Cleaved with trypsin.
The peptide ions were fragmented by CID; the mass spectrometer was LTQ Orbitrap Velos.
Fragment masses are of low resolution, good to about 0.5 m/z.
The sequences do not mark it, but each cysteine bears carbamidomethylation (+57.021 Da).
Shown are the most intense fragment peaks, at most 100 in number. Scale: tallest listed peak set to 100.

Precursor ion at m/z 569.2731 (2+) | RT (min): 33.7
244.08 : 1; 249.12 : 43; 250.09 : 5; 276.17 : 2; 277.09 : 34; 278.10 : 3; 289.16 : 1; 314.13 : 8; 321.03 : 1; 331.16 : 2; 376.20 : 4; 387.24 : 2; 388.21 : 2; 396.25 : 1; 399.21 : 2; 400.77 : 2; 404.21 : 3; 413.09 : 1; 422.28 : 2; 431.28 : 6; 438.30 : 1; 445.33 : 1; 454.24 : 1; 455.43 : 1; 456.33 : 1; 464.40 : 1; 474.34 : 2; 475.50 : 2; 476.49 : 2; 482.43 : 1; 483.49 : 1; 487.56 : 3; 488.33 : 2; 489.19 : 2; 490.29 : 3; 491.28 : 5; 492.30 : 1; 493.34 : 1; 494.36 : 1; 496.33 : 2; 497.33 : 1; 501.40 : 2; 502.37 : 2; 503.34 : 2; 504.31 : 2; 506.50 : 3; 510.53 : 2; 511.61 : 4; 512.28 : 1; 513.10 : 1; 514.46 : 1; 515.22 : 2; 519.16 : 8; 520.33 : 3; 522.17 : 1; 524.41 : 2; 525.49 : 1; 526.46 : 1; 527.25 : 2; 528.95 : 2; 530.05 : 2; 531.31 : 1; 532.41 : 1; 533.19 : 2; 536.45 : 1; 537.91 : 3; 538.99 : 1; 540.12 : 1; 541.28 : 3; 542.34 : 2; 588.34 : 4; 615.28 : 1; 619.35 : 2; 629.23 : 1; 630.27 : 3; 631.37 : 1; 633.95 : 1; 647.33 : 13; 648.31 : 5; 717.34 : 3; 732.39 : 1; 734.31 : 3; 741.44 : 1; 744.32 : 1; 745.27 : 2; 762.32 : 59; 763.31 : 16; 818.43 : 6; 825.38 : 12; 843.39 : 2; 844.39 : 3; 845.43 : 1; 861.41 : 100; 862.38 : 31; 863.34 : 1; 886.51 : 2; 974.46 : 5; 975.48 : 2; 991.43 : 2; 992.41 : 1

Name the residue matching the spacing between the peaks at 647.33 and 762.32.
For a gap of 114.99, the match is aspartate (D), with residue mass 115.03.

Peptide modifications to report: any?
No, none.

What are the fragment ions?
404.21 [y3+ +QEK]; 519.16 [y4+ +D]; 647.33 [y5+ +Q]; 762.32 [y6+ +D]; 861.41 [y7+ +V]; 431.28 [y7++]; 277.09 [b2+ +YL]; 376.20 [b3+ +V]; 491.28 [b4+ +D]; 619.35 [b5+ +Q]; 734.31 [b6+ +D]; 630.27 [y5-NH3+]; 843.39 [y7-H2O+]; 717.34 [b6-NH3+]; 249.12 [a2+]; 492.30 [b4+ M+1]; 520.33 [y4+ M+1]; 631.37 [y5-NH3+ M+1]; 648.31 [y5+ M+1]; 763.31 [y6+ M+1]

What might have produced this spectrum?
  YLVDQDQEK (prob. 0.99)

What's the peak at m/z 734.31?
The signal at m/z 734.31 corresponds to b6+, namely the first 6 residues (YLVDQD), charge 1+.

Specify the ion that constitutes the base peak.
m/z 861.41 is due to y7+, that is, the last 7 residues (VDQDQEK), charge 1+.

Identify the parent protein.
Protein p102 (P102, Q601M0, Mesomycoplasma hyopneumoniae), residues 495 to 503.

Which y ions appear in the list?
y3, y4, y5, y6 and y7.